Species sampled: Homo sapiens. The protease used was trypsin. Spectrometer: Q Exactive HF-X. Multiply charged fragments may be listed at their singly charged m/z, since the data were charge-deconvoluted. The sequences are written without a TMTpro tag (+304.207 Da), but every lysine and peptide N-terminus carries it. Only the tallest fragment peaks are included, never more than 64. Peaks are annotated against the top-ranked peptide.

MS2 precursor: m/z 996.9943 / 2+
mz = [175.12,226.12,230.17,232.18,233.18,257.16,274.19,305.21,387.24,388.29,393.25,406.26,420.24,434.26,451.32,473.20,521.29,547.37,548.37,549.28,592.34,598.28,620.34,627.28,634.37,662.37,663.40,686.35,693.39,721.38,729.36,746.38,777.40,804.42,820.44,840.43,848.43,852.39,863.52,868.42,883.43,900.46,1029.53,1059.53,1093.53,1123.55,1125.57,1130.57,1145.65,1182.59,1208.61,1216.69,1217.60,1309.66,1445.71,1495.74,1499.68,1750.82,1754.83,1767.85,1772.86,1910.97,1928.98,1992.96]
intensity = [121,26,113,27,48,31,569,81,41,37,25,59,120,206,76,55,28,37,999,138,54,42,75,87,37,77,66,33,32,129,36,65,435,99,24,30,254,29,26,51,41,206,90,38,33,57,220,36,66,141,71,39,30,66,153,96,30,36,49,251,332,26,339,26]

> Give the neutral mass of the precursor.
Take the m/z, subtract 1.00728, multiply what remains by 2, and you get 1991.974 Da.

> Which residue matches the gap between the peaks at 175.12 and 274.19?
gap=99.07; residue=valine (V); residue mass=99.07

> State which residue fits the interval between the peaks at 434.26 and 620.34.
Gap of 186.08 observed, consistent with residue mass 186.08 for tryptophan (W).

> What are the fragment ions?
175.12 y1, 274.19 y2, 746.38 y6, 900.46 y8, 1125.57 y10, 434.26 b1, 620.34 b2, 721.38 b3, 868.42 b4, 1093.53 b6, 257.16 y2-NH3, 729.36 y6-NH3, 883.43 y8-NH3, 1208.61 y11-CH4SO, 1309.66 y12-CH4SO, 1495.74 y13-CH4SO, 804.42 b4-CH4SO, 1029.53 b6-CH4SO, 406.26 a1, 592.34 a2, 693.39 a3, 840.43 a4, 473.20 int PPYD, 627.28 int PGPPYD, 305.21 intact tag

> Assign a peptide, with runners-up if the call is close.
1) EWTM[+15.9949]PQPGPPYDVR - very high

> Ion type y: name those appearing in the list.
y1, y2, y6, y8 and y10.

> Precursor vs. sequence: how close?
Calculated m/z 996.9941 implies an error of +0.2 ppm.

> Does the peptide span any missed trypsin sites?
The peptide contains none.